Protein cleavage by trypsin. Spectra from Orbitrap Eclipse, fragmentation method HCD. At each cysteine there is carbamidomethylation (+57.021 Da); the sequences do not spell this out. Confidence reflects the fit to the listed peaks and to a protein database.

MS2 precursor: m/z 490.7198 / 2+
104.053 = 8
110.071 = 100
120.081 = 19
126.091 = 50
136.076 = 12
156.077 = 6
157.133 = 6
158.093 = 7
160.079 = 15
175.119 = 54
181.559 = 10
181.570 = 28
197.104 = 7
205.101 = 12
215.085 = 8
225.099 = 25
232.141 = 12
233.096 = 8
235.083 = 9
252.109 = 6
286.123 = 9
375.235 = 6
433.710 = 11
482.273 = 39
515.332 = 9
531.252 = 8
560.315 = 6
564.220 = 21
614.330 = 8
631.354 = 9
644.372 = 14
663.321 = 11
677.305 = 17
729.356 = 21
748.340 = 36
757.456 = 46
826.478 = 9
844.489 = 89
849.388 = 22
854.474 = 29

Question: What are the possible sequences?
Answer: MTALCNDR
Certainty: confident
Other contenders: n/a

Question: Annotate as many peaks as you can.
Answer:
ion	m/z
M immonium	104.053
y1-17	158.093
y1	175.119
a2	205.101
b2-18	215.085
b2	233.096
b3-18	286.123
y4	564.220
y5	677.305
y6	748.340
y7	849.388

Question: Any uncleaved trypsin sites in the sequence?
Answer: No.